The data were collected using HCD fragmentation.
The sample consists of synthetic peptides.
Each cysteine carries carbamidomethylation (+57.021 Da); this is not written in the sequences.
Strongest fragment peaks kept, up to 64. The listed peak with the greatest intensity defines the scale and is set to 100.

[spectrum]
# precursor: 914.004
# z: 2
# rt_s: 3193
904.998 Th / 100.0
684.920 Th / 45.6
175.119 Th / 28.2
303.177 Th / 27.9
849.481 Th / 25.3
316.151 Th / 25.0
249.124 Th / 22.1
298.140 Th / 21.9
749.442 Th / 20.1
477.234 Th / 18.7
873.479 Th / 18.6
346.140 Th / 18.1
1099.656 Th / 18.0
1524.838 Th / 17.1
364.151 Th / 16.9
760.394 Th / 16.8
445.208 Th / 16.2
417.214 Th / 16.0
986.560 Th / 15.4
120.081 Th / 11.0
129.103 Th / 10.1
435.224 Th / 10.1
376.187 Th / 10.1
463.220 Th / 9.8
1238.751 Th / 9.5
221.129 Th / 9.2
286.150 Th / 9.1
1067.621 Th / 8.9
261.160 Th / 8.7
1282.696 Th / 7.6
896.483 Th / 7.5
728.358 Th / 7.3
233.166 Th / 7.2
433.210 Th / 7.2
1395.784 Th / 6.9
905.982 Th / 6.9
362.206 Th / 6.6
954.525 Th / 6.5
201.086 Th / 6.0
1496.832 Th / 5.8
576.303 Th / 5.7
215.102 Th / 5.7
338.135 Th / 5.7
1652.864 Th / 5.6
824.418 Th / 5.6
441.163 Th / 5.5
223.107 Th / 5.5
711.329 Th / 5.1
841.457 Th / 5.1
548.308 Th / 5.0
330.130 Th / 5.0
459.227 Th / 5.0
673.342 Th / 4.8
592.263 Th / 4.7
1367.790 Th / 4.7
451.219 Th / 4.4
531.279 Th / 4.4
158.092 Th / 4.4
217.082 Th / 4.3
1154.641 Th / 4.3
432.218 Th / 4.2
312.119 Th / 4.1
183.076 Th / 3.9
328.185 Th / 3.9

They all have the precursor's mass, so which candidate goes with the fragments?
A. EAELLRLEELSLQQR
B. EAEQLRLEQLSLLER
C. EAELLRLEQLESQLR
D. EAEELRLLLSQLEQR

Answer: D

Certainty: near certain
Marked peaks:
* 158.092 = y1-NH3+
* 175.119 = y1+
* 183.076 = b2-H2O+
* 201.086 = b2+
* 286.150 = y2-NH3+
* 303.177 = y2+
* 312.119 = b3-H2O+
* 330.130 = b3+
* 432.218 = y3+
* 441.163 = b4-H2O+
* 684.920 = y11++
* 711.329 = b6-NH3+
* 728.358 = b6+
* 749.442 = y12++
* 760.394 = y6+
* 824.418 = b7-NH3+
* 849.481 = y14++
* 873.479 = y7+
* 904.998 = prec-H2O++
* 954.525 = b8+
* 986.560 = y8+
* 1099.656 = y9+
* 1154.641 = b10+
* 1282.696 = b11+
* 1367.790 = a12+
* 1395.784 = b12+
* 1496.832 = a13+
* 1524.838 = b13+